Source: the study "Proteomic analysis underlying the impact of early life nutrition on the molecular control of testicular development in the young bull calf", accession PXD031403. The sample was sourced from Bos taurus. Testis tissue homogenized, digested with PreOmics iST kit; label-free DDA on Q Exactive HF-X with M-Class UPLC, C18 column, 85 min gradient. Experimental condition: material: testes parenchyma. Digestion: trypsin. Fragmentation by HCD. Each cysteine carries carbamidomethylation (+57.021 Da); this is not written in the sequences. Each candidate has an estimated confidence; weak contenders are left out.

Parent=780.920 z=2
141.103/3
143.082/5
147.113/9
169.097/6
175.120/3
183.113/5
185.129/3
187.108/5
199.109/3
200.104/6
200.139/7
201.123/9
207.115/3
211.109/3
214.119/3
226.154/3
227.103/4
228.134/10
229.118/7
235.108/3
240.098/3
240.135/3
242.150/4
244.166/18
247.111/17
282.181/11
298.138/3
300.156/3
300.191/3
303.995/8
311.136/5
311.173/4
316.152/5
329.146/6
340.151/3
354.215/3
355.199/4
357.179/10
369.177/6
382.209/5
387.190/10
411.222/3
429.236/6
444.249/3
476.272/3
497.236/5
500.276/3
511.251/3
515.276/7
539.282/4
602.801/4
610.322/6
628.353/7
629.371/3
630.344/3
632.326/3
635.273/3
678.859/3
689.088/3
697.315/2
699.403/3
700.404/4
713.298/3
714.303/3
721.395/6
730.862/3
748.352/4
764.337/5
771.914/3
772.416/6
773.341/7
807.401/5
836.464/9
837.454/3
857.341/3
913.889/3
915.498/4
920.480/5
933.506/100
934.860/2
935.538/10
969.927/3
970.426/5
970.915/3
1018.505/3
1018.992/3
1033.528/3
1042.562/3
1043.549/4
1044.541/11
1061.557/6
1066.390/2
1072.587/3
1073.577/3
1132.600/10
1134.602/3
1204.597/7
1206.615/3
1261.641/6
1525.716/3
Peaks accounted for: y1 at 147.113, y5 at 539.282, y9 at 933.506, y10 at 1061.557, y11 at 1132.600, y12 at 1261.641, b2 at 201.123, b3 at 300.191, b4 at 429.236, b5 at 500.276, y7-H2O at 721.395, y9-H2O at 915.498, y10-H2O at 1043.549, y10-NH3 at 1044.541, b2-H2O at 183.113, b3-H2O at 282.181, b4-H2O at 411.222, b6-H2O at 610.322, p-H2O(2+) at 771.914, SVE-H2O internal at 298.138, VEA internal at 300.156, EAQ-H2O internal at 311.136, SVE internal at 316.152, EAQ internal at 329.146, SVEA internal at 387.190
Suggested sequence: ISVEAQPPSLFGSTK - 99%
Elemental formula: C70H113N17O23; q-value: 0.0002; From protein: Nuclear pore complex protein Nup50 (NUP50, A0AAA9TU20); Order not shown by the fragments: I1-S2, P7-L10, F11-T14